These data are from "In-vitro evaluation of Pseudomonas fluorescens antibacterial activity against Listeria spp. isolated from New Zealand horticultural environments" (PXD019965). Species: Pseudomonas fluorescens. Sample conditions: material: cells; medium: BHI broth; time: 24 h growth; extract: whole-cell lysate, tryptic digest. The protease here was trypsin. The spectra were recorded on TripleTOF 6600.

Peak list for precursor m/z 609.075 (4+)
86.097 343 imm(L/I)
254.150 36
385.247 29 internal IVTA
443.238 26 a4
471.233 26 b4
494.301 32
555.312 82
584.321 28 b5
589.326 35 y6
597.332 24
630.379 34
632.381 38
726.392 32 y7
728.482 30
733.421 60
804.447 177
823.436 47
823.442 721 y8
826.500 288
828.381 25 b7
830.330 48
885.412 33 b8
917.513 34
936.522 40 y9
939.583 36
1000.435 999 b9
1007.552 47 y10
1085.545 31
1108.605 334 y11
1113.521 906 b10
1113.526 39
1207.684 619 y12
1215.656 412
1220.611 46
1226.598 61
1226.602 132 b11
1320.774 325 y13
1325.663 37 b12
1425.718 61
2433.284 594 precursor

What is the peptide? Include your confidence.
AVYHIEDGDIIVTALPHQVSGAK
Est. probability: 0.99